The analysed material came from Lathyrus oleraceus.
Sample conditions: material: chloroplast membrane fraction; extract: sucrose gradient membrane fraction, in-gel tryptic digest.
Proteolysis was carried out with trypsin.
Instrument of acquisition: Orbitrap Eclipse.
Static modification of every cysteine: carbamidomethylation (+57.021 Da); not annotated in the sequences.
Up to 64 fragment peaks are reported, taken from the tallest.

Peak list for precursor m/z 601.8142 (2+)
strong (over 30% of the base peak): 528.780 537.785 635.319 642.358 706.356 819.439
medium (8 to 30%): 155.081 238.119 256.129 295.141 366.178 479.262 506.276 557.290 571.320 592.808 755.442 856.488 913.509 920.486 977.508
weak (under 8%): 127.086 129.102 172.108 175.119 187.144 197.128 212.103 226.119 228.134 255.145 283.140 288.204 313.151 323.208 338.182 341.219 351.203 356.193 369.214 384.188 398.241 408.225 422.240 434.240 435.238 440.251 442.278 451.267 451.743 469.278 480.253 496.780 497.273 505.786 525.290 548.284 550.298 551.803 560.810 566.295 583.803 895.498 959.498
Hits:
#1 AGPGTIAEAM(ox)IR [firm]
PTMs: oxidation on M10 | Monoisotopic mass: 1201.6125 Da | Mass error: +1.1 ppm | Bonds covered: 11 of 11 | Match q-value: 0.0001 | Observed mass: 1201.614 Da | Residues the ladder does not order: none
Assignments:
- internal GP-CO, 127.086
- internal GP, 155.081
- y1, 175.119
- internal GPG, 212.103
- b3, 226.119
- internal PGT-H2O, 238.119
- a4, 255.145
- internal PGT, 256.129
- b4, 283.140
- y2, 288.204
- internal GPGT, 313.151
- a5, 356.193
- b5-H2O, 366.178
- internal PGTI, 369.214
- b5, 384.188
- y3, 435.238
- internal PGTIA, 440.251
- y4-CH4SO, 442.278
- y8-H2O++, 451.743
- a6, 469.278
- b6-H2O, 479.262
- y9-H2O++, 480.253
- b6, 497.273
- y10-CH4SO++, 505.786
- y4, 506.276
- y10-H2O++, 528.780
- y10++, 537.785
- b7-H2O, 550.298
- y11-H2O++, 557.290
- y11++, 566.295
- y5-CH4SO, 571.320
- prec-H2O++, 592.808
- y5, 635.319
- y6-CH4SO, 642.358
- y6, 706.356
- y7-CH4SO, 755.442
- y7, 819.439
- y8-CH4SO, 856.488
- y9-CH4SO, 913.509
- y8, 920.486
- y9-H2O, 959.498
- y9, 977.508